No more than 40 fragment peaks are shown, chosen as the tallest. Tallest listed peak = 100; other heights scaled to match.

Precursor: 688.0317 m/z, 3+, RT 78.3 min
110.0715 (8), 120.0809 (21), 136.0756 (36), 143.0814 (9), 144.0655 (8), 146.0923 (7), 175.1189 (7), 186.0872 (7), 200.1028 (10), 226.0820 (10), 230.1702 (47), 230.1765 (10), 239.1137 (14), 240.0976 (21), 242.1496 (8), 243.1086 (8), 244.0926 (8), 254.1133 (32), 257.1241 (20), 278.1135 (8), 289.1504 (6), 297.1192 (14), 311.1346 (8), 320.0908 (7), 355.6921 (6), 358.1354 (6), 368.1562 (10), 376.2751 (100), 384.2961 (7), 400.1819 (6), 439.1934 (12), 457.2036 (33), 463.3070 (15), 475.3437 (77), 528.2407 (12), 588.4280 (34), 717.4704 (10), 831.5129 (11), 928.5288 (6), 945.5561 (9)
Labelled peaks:
- immonium Y, 136.0756
- internal-AA, 143.0814
- b1+, 144.0655
- internal-QG, 186.0872
- internal-GAA, 200.1028
- internal-NE-H2O, 226.0820
- intact tag, 230.1702
- internal-LQ, 242.1496
- internal-QN, 243.1086
- internal-NE, 244.0926
- b2-H2O+, 254.1133
- internal-QQ, 257.1241
- internal-NY, 278.1135
- internal-NNE, 358.1354
- y1+, 376.2751
- b3+, 400.1819
- b4-H2O+, 439.1934
- b4+, 457.2036
- y2+, 475.3437
- b5+, 528.2407
- y3+, 588.4280
- y4+, 717.4704
- y5+, 831.5129
- y6-NH3+, 928.5288
- y6+, 945.5561
Match: (ac)-TQQGAALQNYNNELVK(tmt)
Estimated confidence: very high, 99%
Mods: acetylation on the N-terminus and a TMT 6/10/11-plex tag on K16 | Monoisotopic mass: 2061.0694 Da | Mass error: +1.9 ppm | Bond coverage: 10 of 15 | From protein: Microtubule nucleation factor SSNA1 (SSNA1, O43805) | Observed mass: 2061.073 Da

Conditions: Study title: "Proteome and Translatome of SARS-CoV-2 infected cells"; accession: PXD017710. organism=Homo sapiens. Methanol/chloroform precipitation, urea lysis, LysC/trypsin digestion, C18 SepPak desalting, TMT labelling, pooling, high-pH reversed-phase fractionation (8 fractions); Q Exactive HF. Recorded for this sample: run type: fraction series; material: cells; fraction: 2. Proteins were subjected to digestion with trypsin. The instrument was Q Exactive HF, and the fragmentation method was HCD.